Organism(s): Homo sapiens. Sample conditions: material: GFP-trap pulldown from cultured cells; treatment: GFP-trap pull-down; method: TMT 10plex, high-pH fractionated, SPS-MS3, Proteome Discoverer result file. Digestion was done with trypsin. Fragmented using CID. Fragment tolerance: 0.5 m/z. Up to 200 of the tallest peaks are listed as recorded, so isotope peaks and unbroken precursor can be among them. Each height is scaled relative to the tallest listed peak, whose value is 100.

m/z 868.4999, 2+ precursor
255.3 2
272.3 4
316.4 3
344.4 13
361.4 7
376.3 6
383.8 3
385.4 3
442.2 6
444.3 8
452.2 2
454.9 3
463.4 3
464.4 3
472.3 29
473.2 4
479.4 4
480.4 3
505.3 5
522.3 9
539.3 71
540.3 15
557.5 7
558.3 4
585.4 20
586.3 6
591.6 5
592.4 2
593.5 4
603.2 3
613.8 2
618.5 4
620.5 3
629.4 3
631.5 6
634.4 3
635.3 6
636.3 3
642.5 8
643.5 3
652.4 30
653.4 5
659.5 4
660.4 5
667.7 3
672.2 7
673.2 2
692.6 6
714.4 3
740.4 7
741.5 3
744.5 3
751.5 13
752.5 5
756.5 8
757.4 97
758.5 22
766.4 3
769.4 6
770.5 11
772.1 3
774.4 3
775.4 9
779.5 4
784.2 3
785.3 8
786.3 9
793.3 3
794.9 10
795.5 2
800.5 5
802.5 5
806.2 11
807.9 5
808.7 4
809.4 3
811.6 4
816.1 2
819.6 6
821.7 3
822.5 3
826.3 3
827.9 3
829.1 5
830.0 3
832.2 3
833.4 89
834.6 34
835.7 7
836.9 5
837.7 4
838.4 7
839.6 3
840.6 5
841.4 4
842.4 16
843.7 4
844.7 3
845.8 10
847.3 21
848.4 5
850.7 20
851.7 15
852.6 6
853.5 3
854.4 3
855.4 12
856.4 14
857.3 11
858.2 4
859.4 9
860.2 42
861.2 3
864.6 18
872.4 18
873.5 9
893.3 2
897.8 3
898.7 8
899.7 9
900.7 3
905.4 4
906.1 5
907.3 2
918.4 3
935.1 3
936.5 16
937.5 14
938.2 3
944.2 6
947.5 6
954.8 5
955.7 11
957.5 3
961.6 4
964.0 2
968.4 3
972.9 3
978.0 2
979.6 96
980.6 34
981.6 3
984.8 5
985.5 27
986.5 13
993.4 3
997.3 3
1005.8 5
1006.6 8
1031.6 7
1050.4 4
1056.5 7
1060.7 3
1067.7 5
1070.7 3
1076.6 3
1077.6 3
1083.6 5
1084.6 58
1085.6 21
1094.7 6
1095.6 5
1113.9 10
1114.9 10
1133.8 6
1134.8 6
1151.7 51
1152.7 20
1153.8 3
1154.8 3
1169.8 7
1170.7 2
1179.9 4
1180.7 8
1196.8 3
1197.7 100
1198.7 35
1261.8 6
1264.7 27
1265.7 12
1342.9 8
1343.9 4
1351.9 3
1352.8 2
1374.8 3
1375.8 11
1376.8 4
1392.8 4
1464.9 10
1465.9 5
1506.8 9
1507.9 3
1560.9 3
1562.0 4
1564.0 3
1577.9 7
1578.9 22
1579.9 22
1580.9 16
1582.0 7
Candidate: [TMT6plex]-NQLGDDLVLPGLPR
Assignment confidence: near certain, 99%
Mods: a TMT 6/10/11-plex tag on the N-terminus; Elemental formula: C74[13C]4H131N20[15N]O23; Calculated mass: 1734.9831 Da; Bond coverage: 11 of 13; Protein: Leucine-rich melanocyte differentiation-associated protein (LRMDA, Q9H2I8); Position in protein: 35-48; Neutral mass: 1734.985 Da; Cleavage: one end was not made by the enzyme; Order taken from the database: G11-L12, P13-R14
Matched peaks: 272.3 y2, 442.2 y4, 539.3 y5, 652.4 y6, 751.5 y7, 864.6 y8, 979.6 y9, 1094.7 y10, 1151.7 y11, 1264.7 y12, 1392.8 y13, 344.4 b1, 472.3 b2, 585.4 b3, 642.5 b4, 757.4 b5, 872.4 b6, 985.5 b7, 1084.6 b8, 1197.7 b9, 1464.9 b12, 522.3 y5-NH3, 634.4 y6-H2O, 961.6 y9-H2O, 1076.6 y10-H2O, 1374.8 y13-H2O, 1375.8 y13-NH3, 740.4 b5-NH3, 855.4 b6-NH3, 1180.7 b9-NH3, 444.3 a2, 557.5 a3, 859.4 prec-H2O^2, 473.2 b2 13C, 540.3 y5 13C, 586.3 b3 13C, 643.5 b4 13C, 653.4 y6 13C, 741.5 b5-NH3 13C, 752.5 y7 13C, 758.5 b5 13C, 873.5 b6 13C, 980.6 y9 13C, 986.5 b7 13C, 1085.6 b8 13C, 1095.6 y10 13C, 1152.7 y11 13C, 1198.7 b9 13C, 1265.7 y12 13C, 1376.8 y13-NH3 13C, 1465.9 b12 13C